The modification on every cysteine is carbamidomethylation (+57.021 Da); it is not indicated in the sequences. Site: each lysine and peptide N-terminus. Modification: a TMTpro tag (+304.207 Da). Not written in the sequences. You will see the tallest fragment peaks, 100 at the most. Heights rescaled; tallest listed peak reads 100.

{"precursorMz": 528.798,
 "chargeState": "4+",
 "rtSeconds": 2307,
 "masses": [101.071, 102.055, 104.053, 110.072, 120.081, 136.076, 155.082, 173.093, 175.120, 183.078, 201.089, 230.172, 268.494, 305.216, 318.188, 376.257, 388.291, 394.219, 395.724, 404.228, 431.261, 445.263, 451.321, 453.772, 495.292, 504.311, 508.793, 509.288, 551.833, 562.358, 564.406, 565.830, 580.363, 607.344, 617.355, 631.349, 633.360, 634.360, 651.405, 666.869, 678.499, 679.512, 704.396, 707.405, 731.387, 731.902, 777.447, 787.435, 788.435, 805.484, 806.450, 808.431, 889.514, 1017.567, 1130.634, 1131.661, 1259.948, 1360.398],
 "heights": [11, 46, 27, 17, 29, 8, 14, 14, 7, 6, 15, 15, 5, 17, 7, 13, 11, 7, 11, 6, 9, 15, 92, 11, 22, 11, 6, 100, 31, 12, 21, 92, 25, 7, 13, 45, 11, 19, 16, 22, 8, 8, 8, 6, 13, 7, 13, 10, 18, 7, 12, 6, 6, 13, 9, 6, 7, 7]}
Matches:
1. EREAVQLMAEAEK - firm, 99%
Modified residues: only the fixed ones; Chemical formula: C78[13C]14H156N20[15N]4O29S; Measured neutral mass: 2111.163 Da
Assigned peaks:
451.321 → y1
580.363 → y2
651.405 → y3
395.724 → b4²⁺
889.514 → b5
445.263 → b5²⁺
1017.567 → b6
509.288 → b6²⁺
565.830 → b7²⁺
631.349 → b8²⁺
666.869 → b9²⁺
731.387 → b10²⁺
562.358 → a2
173.093 → int EA-CO
183.078 → int EA-H2O
201.089 → int EA
101.071 → immonium Q
102.055 → immonium E
104.053 → immonium M
305.216 → intact tag

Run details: Derived from Mus musculus. Medial prefrontal cortex lysed in SDS buffer with protease inhibitors, reduced with DTT, alkylated with iodoacetamide, acetone precipitated, digested, TMT labelled; LC-MS/MS on Orbitrap Fusion Lumos. Conditions of this sample: material: medial prefrontal cortex. Digested with trypsin. Note that the instrument was Orbitrap Fusion Lumos.